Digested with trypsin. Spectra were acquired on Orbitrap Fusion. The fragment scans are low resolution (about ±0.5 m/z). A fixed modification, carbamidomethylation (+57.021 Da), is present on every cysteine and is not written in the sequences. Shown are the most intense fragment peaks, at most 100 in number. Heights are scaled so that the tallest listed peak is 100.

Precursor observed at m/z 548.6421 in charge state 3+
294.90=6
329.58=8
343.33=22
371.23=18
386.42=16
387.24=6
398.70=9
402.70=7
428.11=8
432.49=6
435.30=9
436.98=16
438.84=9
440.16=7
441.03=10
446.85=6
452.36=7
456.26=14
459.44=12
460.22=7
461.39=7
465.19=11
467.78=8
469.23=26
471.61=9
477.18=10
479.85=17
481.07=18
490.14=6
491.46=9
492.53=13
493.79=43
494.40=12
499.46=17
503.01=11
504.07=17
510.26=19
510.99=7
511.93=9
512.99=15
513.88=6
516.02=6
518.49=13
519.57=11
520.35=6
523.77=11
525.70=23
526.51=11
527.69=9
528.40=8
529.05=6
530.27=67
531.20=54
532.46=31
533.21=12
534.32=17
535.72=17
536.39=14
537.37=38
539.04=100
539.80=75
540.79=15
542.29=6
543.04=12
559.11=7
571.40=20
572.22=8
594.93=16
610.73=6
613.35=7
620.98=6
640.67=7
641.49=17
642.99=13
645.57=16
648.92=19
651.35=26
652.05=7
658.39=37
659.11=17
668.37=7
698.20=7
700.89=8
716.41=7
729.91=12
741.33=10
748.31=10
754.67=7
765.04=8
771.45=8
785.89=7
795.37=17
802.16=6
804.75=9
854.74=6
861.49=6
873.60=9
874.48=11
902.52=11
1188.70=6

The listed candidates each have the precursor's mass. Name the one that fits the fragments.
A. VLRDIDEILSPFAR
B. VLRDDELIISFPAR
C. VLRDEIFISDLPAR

Option C, VLRDEIFISDLPAR.

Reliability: high
Peak assignments: 493.79: b8++, 537.37: b9++, 658.39: y6+, 651.35: b11++, 343.33: y3+, 571.40: y5+, 594.93: b10++, 386.42: y7++, 456.26: y4+, 543.04: prec-H2O+++, 873.60: b7+, 771.45: y7+, 572.22: y5+ iso1, 716.41: y12++, 613.35: b5+, 1188.70: b10+